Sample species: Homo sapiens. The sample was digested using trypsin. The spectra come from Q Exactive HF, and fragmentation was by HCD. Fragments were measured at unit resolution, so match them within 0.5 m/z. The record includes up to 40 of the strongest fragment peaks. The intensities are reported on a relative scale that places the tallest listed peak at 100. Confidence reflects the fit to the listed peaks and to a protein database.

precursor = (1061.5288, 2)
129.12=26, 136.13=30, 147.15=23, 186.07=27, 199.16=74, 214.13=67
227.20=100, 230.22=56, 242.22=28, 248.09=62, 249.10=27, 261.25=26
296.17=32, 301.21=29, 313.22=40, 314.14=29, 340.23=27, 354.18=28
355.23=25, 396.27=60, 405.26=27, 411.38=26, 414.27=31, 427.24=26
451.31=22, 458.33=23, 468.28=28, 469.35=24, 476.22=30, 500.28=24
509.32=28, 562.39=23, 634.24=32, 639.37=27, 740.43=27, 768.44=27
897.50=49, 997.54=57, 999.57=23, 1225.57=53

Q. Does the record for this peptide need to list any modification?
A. Yes, record carbamidomethylation on C11.

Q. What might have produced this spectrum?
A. LLIQYHEPELC[Carbamidomethyl]SYLDTK 99%

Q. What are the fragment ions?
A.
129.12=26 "y1-H2O", 136.13=30 "imm. Y", 147.15=23 "y1", 186.07=27 "n/a", 199.16=74 "a2", 214.13=67 "n/a"
227.20=100 "b2", 230.22=56 "n/a", 242.22=28 "n/a", 248.09=62 "y2", 249.10=27 "n/a", 261.25=26 "n/a"
296.17=32 "n/a", 301.21=29 "n/a", 313.22=40 "n/a", 314.14=29 "n/a", 340.23=27 "b3", 354.18=28 "n/a"
355.23=25 "n/a", 396.27=60 "n/a", 405.26=27 "n/a", 411.38=26 "n/a", 414.27=31 "n/a", 427.24=26 "n/a"
451.31=22 "b4-NH3", 458.33=23 "y4-H2O", 468.28=28 "b4", 469.35=24 "n/a", 476.22=30 "y4", 500.28=24 "y8++"
509.32=28 "n/a", 562.39=23 "b9++", 634.24=32 "n/a", 639.37=27 "y5", 740.43=27 "a6", 768.44=27 "b6"
897.50=49 "b7", 997.54=57 "n/a", 999.57=23 "y8", 1225.57=53 "y10"

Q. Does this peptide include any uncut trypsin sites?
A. There are none.